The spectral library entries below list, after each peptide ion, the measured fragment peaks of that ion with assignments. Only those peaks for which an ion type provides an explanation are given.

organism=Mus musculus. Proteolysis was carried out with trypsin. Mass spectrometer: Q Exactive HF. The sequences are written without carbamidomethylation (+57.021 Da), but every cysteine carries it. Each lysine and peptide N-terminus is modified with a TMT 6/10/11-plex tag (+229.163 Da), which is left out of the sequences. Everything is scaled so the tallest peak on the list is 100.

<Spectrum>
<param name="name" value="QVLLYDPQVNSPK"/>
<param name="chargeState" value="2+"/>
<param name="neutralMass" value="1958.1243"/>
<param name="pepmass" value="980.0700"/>
<masses>101.072 136.076 185.092 213.160 226.119 228.135 230.170 325.187 330.234 341.146 358.229 376.276 429.303 439.231 457.298 473.329 542.347 542.388 560.361 570.382 655.472 657.377 674.406 683.466 773.474 818.536 846.529 944.531 961.557 998.585 1113.612 1276.672</masses>
<heights>4 10 3 3 13 3 100 5 21 3 73 28 16 4 62 71 2 7 17 64 6 4 17 38 9 3 11 3 43 36 3 3</heights>
<assignment>"imm Q" "imm Y" "int SP" "int VL" "int PQ" "int QV" "cleaved tag" "int PQV" "a1" "int DPQ" "b1" "y1" "a2" "int PQVN" "b2" "y2" "y3-H2O" "a3" "y3" "b3" "a4" "y4-NH3" "y4" "b4" "y5" "a5" "b5" "b6-NH3" "b6" "y7" "y8" "y9"</assignment>
</Spectrum>
ID confidence: high, 99%